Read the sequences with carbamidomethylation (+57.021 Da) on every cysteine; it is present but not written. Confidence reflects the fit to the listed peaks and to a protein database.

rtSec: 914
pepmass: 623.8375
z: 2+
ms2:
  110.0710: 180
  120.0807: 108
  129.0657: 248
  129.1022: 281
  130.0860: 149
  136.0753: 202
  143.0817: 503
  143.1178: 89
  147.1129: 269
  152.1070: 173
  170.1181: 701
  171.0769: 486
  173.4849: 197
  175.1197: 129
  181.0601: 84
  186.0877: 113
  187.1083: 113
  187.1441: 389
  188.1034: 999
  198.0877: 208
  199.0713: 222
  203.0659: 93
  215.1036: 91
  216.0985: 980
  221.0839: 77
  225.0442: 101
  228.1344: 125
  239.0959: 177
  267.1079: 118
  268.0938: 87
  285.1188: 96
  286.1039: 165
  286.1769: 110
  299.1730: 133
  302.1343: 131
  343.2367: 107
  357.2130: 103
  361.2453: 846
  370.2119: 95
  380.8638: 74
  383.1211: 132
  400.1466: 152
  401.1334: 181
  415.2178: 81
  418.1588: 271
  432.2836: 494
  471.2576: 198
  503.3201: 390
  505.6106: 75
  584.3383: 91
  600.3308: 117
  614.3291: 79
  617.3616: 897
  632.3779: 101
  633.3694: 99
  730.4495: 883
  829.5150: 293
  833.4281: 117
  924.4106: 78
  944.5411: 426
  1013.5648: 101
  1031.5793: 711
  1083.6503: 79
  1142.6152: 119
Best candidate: NTSDVINAAK[hydroxyisobutyryl]K, probable
Modified residues: hydroxyisobutyrylation on K10; Precursor error: +3.2 ppm; Share of listed intensity explained: 71%; Bond coverage: 9 of 10; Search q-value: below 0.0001
Fragment matches: 147.1129: y1 | 361.2453: y2 | 432.2836: y3 | 503.3201: y4 | 617.3616: y5 | 730.4495: y6 | 829.5150: y7 | 944.5411: y8 | 1031.5793: y9 | 216.0985: b2 | 418.1588: b4 | 129.1022: y1-H2O | 130.0860: y1-NH3 | 343.2367: y2-H2O | 600.3308: y5-NH3 | 357.2130: y6-NH3++ | 1013.5648: y9-H2O | 198.0877: b2-H2O | 199.0713: b2-NH3 | 285.1188: b3-H2O | 286.1039: b3-NH3 | 400.1466: b4-H2O | 401.1334: b4-NH3 | 188.1034: a2 | 143.0817: int AA | 186.0877: int NA | 187.1083: int DV-CO | 203.0659: int SD | 215.1036: int DV | 228.1344: int IN | 286.1769: int AK[hydroxyisobutyryl] | 299.1730: int INA | 302.1343: int SDV | 370.2119: int INAA | 415.2178: int SDVI | 471.2576: int NAAK[hydroxyisobutyryl]

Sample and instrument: Biological source: Mus musculus. Digestion protease: trypsin. For these measurements the instrument was Q Exactive Plus and fragmentation was done by HCD.